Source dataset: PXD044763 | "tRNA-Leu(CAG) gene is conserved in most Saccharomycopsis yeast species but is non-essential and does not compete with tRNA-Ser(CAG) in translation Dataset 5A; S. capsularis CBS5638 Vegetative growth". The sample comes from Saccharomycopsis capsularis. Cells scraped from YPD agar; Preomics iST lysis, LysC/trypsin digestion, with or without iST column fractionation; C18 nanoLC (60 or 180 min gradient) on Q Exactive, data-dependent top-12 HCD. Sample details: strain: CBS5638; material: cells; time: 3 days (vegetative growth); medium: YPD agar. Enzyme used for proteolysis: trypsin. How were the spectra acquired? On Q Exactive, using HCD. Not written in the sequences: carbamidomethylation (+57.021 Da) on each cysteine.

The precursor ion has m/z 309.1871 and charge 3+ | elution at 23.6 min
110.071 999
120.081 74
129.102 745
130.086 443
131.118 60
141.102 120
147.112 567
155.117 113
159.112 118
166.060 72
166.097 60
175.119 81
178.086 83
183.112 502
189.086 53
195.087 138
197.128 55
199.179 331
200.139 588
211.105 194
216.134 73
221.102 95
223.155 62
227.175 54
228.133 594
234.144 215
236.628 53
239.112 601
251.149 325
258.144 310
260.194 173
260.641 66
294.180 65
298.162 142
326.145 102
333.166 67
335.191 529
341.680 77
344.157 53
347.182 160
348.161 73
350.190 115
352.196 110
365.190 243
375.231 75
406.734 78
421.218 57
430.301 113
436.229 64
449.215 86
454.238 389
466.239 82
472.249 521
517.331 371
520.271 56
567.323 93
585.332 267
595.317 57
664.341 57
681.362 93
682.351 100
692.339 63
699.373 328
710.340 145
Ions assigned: {"H immonium": 110.071, "y1-H2O": 129.102, "y1-NH3": 130.086, "y1": 147.112, "internal TS": 189.086, "a2": 199.179, "internal LN-CO": 200.139, "y2-H2O": 216.134, "internal HT-H2O": 221.102, "internal IH-CO": 223.155, "b2": 227.175, "internal LN": 228.133, "y2": 234.144, "y4²⁺": 236.628, "internal HT": 239.112, "internal IH": 251.149, "internal HTS": 326.145, "y3": 335.191, "y6-NH3²⁺": 341.680, "y6²⁺": 350.190, "internal IHT": 352.196, "internal NIH": 365.190, "y7²⁺": 406.734, "y4-H2O": 454.238, "internal NIHT": 466.239, "y4": 472.249, "y5-H2O": 567.323, "y5": 585.332, "y6-H2O": 681.362, "y6-NH3": 682.351, "y6": 699.373}
Matches:
1) ILNIHTSK 99%
PTMs: none
Explained intensity: 69%
Backbone bonds with an ion: 7 of 7
Protein match: 26S proteasome regulatory subunit 4 homolog (DASC09_026960, A0AAV5QLB6)
Measured neutral mass: 924.539 Da